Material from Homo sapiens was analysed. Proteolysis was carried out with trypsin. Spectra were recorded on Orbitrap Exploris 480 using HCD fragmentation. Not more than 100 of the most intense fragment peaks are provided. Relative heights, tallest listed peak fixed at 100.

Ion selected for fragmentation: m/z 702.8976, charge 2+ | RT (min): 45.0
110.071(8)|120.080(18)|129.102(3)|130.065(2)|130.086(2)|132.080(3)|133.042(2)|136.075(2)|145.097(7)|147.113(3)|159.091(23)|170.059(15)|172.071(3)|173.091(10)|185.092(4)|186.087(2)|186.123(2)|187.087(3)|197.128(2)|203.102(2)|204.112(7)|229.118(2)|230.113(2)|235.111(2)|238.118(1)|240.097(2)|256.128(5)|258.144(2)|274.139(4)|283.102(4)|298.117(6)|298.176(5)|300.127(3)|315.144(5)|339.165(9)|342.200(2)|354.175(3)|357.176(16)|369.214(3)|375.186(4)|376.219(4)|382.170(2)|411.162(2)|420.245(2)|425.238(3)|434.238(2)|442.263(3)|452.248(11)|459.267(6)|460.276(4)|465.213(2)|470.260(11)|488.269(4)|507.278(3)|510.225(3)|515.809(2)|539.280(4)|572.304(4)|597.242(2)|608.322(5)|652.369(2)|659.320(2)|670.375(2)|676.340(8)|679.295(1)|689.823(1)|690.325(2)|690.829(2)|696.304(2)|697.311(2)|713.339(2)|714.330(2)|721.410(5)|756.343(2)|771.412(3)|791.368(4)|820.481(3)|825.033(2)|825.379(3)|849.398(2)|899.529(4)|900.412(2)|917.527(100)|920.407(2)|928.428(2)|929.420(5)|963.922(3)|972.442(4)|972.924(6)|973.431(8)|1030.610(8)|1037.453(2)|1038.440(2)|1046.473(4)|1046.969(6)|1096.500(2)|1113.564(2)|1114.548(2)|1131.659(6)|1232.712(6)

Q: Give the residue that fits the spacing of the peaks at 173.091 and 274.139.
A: With a residue mass of 101.048, threonine (T) matches the gap of 101.048.

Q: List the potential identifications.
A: TATTLPVLTSTATK
Conf.: 0.99
Other contenders: n/a

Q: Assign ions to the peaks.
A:
mz,ion
129.102,y1-H2O
130.086,y1-NH3
145.097,a2
147.113,y1
173.091,b2
185.092,internal-TT-H2O
197.128,internal-PV
203.102,internal-TT
256.128,b3-H2O
274.139,b3
357.176,b4-H2O
375.186,b4
420.245,y4
459.267,y9^2
460.276,a5
470.260,b5-H2O
488.269,b5
507.278,y5
515.809,y10^2
608.322,y6
652.369,y13^2
721.410,y7
820.481,y8
917.527,y9
1030.610,y10
1131.659,y11
1232.712,y12

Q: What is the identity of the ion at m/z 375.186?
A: m/z 375.186, ion b4, the first 4 residues (TATT), charge 1+.

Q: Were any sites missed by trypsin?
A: Zero missed sites.

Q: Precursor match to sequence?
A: Theoretical m/z 702.9009; mass error -4.6 ppm.

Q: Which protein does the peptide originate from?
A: Mucin-5B (MUC5B, Q9HC84), residues 3047 to 3060.